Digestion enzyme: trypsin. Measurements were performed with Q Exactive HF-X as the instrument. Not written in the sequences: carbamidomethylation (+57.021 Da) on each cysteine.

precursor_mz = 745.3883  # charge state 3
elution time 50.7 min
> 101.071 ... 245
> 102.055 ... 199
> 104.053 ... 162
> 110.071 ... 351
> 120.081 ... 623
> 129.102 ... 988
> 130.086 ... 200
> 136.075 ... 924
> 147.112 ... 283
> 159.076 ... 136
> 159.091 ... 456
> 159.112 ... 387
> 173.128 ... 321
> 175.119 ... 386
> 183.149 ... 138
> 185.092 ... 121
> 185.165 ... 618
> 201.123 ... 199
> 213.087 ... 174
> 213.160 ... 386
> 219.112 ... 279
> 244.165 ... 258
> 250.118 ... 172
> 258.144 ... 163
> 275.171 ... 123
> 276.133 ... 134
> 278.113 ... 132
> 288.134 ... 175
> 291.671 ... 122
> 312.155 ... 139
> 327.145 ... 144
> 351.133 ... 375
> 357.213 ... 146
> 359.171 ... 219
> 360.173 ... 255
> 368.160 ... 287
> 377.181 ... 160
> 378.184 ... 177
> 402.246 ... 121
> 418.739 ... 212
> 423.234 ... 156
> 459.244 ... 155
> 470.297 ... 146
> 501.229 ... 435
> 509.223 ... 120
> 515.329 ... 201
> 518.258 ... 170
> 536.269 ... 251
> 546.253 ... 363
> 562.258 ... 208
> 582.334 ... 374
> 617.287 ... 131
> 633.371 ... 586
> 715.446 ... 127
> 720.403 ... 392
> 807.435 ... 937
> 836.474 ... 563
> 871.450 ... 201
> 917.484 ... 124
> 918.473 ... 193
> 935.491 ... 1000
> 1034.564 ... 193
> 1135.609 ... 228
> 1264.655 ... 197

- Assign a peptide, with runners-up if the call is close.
  IVSGISEGQVETVQSSPITFR (0.90)

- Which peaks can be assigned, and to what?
  101.07 (imm Q), 102.06 (imm E), 120.08 (imm F), 175.12 (y1), 185.17 (a2), 213.16 (b2), 258.14 (internal-SGI), 357.21 (b4), 423.23 (y3), 459.24 (y8-18(2+)), 470.30 (b5), 633.37 (y5), 720.40 (y6), 807.44 (y7), 871.45 (b9), 917.48 (y8-18), 918.47 (y8-17), 935.49 (y8), 1034.56 (y9), 1135.61 (y10), 1264.66 (y11)

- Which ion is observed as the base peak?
  m/z 935.491: y8, the last 8 residues (QSSPITFR), charge 1+.